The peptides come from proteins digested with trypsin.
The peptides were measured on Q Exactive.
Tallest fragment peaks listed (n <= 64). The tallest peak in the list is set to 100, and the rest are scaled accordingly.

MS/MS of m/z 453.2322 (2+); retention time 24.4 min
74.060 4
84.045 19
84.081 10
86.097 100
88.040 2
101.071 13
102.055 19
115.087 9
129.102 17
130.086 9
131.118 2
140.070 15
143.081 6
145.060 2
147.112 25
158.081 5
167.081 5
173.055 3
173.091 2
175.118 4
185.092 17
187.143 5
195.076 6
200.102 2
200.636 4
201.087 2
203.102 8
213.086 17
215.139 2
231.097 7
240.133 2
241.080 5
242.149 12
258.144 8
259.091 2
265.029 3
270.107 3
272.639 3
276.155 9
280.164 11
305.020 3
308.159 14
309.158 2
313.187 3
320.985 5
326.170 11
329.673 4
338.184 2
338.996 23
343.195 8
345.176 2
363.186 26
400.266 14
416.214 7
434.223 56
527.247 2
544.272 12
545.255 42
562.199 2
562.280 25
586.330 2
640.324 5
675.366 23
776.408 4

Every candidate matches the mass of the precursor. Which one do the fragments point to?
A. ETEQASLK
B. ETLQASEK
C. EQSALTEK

B; ETLQASEK.

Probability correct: 99%
Marked peaks: imm. T = 74.060, imm. E-H2O = 84.045, imm. K-NH3 = 84.081, imm. L/I = 86.097, imm. Q = 101.071, a1 = 102.055, y1-H2O = 129.102, y1-NH3 = 130.086, y1 = 147.112, internal TL-CO = 187.143, internal QA = 200.102, a2 = 203.102, b2-H2O = 213.086, internal TL = 215.139, b2 = 231.097, internal LQ = 242.149, y2-H2O = 258.144, y5-H2O^2 = 272.639, y2 = 276.155, internal LQA = 313.187, b3-H2O = 326.170, y6-NH3^2 = 329.673, y6^2 = 338.184, internal TLQ = 343.195, y3-H2O = 345.176, y3 = 363.186, y4-H2O = 416.214, y4 = 434.223, y5-H2O = 544.272, y5-NH3 = 545.255, y5 = 562.280, y6 = 675.366, y7 = 776.408